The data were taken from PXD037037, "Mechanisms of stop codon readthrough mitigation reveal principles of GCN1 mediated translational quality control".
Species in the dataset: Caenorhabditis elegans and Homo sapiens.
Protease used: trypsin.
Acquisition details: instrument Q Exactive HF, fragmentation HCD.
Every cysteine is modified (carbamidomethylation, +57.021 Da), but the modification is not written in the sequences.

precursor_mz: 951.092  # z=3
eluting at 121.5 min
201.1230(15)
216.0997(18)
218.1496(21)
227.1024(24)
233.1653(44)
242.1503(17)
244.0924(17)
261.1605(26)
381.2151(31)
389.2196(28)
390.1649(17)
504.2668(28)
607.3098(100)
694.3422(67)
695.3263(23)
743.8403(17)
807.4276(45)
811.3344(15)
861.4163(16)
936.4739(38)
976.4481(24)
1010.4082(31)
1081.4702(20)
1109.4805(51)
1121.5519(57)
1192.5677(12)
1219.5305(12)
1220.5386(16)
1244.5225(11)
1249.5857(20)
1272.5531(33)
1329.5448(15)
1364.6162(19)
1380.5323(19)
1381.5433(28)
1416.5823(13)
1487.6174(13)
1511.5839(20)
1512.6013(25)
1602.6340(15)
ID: WEDYREMVYGSADGAGQELSPEYAK
Reliability: near certain, 99%
Lower-ranked matches: nothing close
Modifications: none; Elemental formula: C125H179N31O44S; Calculated mass: 2850.2443 Da; Share of listed intensity explained: 63%; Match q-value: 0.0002; Protein: Reticulocalbin-3 (calu-1, G5EBH7); Position in protein: 120-144; Taxon: Caenorhabditis elegans; Neutral mass: 2850.254 Da
Assigned peaks: 218.15 y_2, 381.22 y_3, 607.31 y_5, 694.34 y_6, 807.43 y_7, 936.47 y_8, 1121.55 y_10, 1192.57 y_11, 1249.59 y_12, 1364.62 y_13, 1010.41 b_7, 1109.48 b_8, 1272.55 b_9, 1329.54 b_10, 1416.58 b_11, 1487.62 b_12, 1602.63 b_13, 201.12 y_2-NH3, 216.10 internal GSA, 227.10 internal PE, 244.09 internal ADG, 390.16 internal PEY